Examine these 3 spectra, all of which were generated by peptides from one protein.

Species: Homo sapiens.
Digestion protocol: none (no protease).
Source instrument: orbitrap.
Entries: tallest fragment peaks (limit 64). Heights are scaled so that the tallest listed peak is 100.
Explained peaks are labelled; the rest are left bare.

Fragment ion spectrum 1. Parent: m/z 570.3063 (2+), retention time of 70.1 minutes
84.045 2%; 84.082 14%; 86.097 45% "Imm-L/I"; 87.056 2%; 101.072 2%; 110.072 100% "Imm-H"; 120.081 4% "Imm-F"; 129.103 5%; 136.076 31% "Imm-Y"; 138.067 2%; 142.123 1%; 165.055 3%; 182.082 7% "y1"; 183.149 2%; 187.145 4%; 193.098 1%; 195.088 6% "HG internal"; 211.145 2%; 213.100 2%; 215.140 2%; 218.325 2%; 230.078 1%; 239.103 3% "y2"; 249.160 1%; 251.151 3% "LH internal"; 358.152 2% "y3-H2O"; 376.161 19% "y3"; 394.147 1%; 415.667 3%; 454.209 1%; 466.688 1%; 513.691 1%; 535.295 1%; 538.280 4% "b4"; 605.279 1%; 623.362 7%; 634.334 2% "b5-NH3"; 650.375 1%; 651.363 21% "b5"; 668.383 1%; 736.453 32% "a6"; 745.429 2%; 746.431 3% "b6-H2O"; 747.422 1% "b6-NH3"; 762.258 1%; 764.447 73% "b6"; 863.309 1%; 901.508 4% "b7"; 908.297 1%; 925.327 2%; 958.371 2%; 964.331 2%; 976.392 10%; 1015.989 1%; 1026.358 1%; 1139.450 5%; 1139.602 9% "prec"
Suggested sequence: RYAFLLHGY
How sure: 0.99

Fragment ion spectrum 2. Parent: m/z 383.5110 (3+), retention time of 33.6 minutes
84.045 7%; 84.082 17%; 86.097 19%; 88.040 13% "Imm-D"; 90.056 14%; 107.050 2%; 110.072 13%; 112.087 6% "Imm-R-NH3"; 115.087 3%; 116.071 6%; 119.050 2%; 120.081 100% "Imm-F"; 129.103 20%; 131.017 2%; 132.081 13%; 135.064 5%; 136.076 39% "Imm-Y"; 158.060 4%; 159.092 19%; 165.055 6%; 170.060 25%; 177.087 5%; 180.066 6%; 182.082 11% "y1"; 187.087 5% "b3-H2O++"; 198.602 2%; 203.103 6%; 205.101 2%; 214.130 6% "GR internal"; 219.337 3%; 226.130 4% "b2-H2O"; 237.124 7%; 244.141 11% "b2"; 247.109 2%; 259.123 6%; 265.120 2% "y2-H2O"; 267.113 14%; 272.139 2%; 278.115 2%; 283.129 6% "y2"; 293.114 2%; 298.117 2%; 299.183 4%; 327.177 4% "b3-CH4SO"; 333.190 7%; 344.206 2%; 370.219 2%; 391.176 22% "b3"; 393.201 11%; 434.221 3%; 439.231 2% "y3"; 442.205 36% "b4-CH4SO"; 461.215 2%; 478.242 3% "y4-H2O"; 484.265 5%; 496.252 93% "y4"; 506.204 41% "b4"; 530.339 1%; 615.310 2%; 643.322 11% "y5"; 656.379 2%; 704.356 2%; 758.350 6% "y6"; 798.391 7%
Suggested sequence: RSM[Oxidation]DFGRTY
How sure: 0.99

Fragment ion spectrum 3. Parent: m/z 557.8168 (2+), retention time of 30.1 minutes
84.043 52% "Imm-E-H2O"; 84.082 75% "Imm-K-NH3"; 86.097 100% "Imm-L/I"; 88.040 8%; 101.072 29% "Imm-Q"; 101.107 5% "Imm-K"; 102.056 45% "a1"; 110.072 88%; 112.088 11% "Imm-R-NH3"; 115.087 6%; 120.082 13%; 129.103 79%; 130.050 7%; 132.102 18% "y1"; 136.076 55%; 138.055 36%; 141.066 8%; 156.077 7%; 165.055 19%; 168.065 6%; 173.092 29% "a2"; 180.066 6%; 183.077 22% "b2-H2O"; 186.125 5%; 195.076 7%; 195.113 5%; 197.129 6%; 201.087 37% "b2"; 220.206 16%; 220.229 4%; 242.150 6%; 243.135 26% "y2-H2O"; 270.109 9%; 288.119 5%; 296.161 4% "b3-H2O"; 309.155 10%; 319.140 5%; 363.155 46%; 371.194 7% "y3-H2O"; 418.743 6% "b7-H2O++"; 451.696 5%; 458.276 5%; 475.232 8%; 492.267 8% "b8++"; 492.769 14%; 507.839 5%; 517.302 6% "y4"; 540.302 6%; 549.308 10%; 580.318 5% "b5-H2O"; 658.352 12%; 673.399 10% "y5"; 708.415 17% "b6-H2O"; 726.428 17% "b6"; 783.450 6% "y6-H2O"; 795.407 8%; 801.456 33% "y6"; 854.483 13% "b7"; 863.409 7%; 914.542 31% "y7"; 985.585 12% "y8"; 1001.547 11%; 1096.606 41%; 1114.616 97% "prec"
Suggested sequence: EALQRKQEL
How sure: 0.99

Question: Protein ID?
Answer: Laminin subunit alpha-5 (LAMA5, O15230).